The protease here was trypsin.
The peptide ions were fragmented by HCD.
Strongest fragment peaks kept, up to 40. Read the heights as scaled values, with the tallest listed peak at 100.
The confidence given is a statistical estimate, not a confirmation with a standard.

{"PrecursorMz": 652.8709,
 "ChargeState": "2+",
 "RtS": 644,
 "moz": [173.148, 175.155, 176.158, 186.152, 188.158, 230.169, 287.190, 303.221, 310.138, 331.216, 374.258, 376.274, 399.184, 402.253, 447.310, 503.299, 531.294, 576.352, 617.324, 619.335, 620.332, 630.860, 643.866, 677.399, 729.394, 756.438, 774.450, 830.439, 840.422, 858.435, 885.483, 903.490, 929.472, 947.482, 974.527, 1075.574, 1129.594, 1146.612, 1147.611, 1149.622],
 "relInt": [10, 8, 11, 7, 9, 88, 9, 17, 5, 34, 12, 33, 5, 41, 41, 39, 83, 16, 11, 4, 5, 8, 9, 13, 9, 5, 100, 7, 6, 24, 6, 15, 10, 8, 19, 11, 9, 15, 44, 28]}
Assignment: (+229.16)-TAEPTEAK(+229.16)
Confidence in the match: firm
Modifications: a TMT 6/10/11-plex tag on the N-terminus and a TMT 6/10/11-plex tag on K8; Chemical formula: C51[13C]8H99N11[15N]2O19; Precursor mass error: -8.9 ppm; Share of listed intensity explained: 76%; Neutral mass: 1303.727 Da; Residues the ladder does not order: none
Peak assignments: [(230.169, "cleaved tag"), (303.221, "a1"), (331.216, "b1"), (374.258, "a2"), (376.274, "y1"), (399.184, "internal AEPT"), (402.253, "b2"), (447.310, "y2"), (503.299, "a3"), (531.294, "b3"), (576.352, "y3"), (643.866, "parent-H2O²⁺"), (677.399, "y4"), (729.394, "b5"), (756.438, "y5-H2O"), (774.450, "y5"), (830.439, "a6"), (840.422, "b6-H2O"), (858.435, "b6"), (885.483, "y6-H2O"), (903.490, "y6"), (929.472, "b7"), (974.527, "y7")]